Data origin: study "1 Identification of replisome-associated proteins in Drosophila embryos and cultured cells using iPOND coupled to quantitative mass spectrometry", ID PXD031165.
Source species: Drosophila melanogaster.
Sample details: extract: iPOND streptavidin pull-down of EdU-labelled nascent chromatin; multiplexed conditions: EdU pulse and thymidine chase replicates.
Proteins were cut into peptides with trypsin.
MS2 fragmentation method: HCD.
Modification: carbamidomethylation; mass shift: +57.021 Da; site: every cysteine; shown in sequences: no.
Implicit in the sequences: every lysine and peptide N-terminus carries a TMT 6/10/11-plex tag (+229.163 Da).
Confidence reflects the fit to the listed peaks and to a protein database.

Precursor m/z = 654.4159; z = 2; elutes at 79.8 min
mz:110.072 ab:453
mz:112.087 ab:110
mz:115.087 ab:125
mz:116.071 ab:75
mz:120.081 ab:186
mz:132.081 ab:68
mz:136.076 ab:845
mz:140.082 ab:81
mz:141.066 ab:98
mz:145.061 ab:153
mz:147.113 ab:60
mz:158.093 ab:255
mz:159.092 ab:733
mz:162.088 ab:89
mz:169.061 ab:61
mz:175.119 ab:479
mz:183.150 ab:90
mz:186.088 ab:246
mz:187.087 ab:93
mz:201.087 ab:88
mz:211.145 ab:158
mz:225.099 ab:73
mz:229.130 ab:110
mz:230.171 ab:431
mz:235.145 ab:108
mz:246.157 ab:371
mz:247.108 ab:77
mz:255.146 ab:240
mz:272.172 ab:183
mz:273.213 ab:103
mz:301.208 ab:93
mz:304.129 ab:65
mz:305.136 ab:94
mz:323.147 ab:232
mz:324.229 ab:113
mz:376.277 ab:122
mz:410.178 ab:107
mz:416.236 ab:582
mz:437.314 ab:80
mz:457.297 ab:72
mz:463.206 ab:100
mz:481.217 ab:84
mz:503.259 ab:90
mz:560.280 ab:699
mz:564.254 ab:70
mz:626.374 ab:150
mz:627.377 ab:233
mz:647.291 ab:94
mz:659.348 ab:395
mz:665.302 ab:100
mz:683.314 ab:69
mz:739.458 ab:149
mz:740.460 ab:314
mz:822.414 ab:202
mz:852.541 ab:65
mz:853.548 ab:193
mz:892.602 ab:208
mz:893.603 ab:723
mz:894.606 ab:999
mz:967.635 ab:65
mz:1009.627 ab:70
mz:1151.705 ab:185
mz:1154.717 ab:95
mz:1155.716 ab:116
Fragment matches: 112.087 = imm(R-NH3) | 158.093 = y(1)-NH3 | 175.119 = y(1) | 230.171 = cleaved tag | 255.146 = y(2)-NH3 | 272.172 = y(2) | 273.213 = a(1) | 301.208 = b(1) | 416.236 = b(2) | 626.374 = b(4) | 739.458 = b(5) | 852.541 = b(6) | 892.602 = y(8)
Likeliest peptide: ADPLILLAPR
How sure: secure, 99%
PTMs: only the fixed ones
Calculated mass: 1306.8176 Da
Error: -0.2 ppm
Share of listed intensity explained: 23%
Cleavages seen: 7 of 9
Measured neutral mass: 1306.817 Da
Stretches of unproven order: P3-L4, L7-A8